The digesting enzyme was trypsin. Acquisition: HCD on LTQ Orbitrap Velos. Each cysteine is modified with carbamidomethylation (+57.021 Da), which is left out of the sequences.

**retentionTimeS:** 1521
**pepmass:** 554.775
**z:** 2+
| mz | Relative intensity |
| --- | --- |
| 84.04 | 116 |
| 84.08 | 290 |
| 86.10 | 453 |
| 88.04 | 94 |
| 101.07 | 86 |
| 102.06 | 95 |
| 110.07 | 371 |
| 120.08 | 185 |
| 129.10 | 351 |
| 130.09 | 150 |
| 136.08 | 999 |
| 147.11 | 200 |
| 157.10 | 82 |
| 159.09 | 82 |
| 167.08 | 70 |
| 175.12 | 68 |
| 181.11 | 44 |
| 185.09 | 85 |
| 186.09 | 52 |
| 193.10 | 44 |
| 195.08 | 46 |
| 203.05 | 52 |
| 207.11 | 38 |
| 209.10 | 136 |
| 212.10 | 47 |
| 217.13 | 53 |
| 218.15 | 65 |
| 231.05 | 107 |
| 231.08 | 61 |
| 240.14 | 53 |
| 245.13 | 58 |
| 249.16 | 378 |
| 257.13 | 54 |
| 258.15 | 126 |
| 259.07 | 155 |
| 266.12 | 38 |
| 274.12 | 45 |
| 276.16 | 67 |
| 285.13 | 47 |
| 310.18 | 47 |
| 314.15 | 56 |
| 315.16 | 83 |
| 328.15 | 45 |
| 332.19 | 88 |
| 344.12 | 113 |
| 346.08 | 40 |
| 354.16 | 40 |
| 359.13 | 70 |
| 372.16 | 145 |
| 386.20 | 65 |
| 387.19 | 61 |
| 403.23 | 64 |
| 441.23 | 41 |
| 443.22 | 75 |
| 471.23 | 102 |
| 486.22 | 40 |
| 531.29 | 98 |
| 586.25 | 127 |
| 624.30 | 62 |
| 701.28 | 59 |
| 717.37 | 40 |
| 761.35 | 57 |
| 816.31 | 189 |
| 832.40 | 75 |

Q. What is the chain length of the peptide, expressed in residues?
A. Peptide length = 10 residues.

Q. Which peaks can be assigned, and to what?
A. 84.08 imm. K-NH3, 86.10 imm. L/I, 88.04 imm. D, 129.10 y1-H2O+, 130.09 y1-NH3+, 136.08 imm. Y, 147.11 y1+, 159.09 imm. W, 218.15 y2+, 249.16 a2+, 314.15 GAAN internal, 315.16 y3-NH3+, 332.19 y3+, 359.13 DWG internal, 386.20 y4-NH3+, 403.23 y4+, 531.29 y6+, 717.37 y7+, 832.40 y8+

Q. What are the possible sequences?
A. YLDWGAANAK
Confidence in the match: secure, 99%
Could also be: nothing close

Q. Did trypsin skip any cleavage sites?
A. It has none.

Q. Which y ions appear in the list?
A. y1, y2, y3, y4, y6, y7 and y8.

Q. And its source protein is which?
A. Gamma-crystallin B (Crygb, P04344), residues 155 to 164.

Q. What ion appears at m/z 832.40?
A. m/z 832.40, ion y8+, the last 8 residues (DWGAANAK), charge 1+.